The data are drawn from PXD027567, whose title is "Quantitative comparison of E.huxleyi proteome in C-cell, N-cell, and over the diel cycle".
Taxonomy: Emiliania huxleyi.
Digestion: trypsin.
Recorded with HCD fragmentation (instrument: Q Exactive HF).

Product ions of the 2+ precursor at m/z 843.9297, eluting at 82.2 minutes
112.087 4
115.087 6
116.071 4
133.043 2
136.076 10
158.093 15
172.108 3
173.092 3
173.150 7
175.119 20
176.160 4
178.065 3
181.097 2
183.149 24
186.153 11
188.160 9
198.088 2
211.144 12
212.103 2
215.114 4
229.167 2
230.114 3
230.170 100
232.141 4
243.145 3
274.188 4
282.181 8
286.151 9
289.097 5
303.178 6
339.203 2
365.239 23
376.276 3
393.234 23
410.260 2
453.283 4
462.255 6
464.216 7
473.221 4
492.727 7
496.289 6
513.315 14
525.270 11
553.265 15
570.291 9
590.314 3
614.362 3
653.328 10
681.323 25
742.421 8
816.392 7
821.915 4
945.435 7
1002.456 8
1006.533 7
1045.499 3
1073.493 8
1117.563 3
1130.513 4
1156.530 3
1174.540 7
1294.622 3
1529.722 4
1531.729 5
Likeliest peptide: [TMT6plex]-YC[Carbamidomethyl]QYTGATPIAGR 99%
Modifications: a TMT 6/10/11-plex tag on the N-terminus and carbamidomethylation on C2 | Elemental formula: C71[13C]4H116N19[15N]O22S | Share of listed intensity explained: 76% | Cleavages seen: 10 of 12 | Protein: Small ribosomal subunit protein uS2 (EHUX00137_LOCUS29396, R1E369) | Protein positions: 90-102 | Organism: Emiliania huxleyi | Precursor neutral mass: 1685.845 Da | Order not fixed by the main ion series: Y4-T5, P9-I10
Marked peaks:
| m/z | ion |
|---|---|
| 112.087 | immonium R-NH3 |
| 133.043 | immonium C(cam) |
| 136.076 | immonium Y |
| 158.093 | y1-NH3 |
| 173.092 | int(AT) |
| 175.119 | y1 |
| 183.149 | int(PI-CO) |
| 211.144 | int(PI) |
| 212.103 | int(TGA-H2O) |
| 215.114 | y2-NH3 |
| 230.114 | int(TGA) |
| 230.170 | intact tag |
| 232.141 | y2 |
| 282.181 | int(PIA) |
| 286.151 | y3-NH3 |
| 289.097 | int(C[Carbamidomethyl]Q) |
| 303.178 | y3 |
| 339.203 | int(PIAG) |
| 365.239 | a1 |
| 393.234 | b1 |
| 496.289 | y5-NH3 |
| 513.315 | y5 |
| 525.270 | a2 |
| 553.265 | b2 |
| 614.362 | y6 |
| 653.328 | a3 |
| 681.323 | b3 |
| 742.421 | y8 |
| 945.435 | b5 |
| 1002.456 | b6 |
| 1006.533 | y10 |
| 1045.499 | a7 |
| 1073.493 | b7 |
| 1117.563 | y11-NH3 |
| 1156.530 | b8-H2O |
| 1174.540 | b8 |
| 1294.622 | y12 |